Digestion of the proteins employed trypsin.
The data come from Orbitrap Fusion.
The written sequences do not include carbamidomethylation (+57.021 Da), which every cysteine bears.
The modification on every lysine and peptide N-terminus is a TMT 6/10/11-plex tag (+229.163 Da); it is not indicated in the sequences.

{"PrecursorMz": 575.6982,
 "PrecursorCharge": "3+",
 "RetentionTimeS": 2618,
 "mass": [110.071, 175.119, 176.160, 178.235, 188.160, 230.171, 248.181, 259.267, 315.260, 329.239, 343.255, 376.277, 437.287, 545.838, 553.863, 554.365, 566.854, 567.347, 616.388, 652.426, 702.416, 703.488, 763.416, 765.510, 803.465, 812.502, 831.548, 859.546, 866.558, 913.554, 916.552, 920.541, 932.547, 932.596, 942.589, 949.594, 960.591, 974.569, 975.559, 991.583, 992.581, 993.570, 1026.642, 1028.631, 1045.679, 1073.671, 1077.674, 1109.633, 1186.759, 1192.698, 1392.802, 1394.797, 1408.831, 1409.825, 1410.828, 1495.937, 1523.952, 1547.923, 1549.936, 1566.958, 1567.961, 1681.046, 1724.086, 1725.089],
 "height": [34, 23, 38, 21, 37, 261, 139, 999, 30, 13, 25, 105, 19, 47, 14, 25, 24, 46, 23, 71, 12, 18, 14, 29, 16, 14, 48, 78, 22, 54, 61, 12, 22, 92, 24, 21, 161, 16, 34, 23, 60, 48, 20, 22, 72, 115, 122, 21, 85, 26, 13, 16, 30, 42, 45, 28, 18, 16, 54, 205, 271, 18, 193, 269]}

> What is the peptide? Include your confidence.
GKSQTILYK, 99%

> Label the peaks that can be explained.
376.277 y1, 652.426 y3, 765.510 y4, 866.558 y5, 859.546 b4, 960.591 b5, 1073.671 b6, 1186.759 b7, 942.589 b5-H2O, 703.488 a3, 831.548 a4, 932.596 a5, 1045.679 a6, 1725.089 precursor, 230.171 tag ion

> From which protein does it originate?
Small ribosomal subunit protein uS7 (rpsG, P21469), residues 37 to 45.

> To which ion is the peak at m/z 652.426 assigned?
Assignment for m/z 652.426: y3, i.e. the last 3 residues (LYK), charge 1+.

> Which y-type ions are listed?
y1, y3, y4 and y5.

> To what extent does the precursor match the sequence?
The calculated m/z equals 575.7008; accordingly, the error equals -4.5 ppm.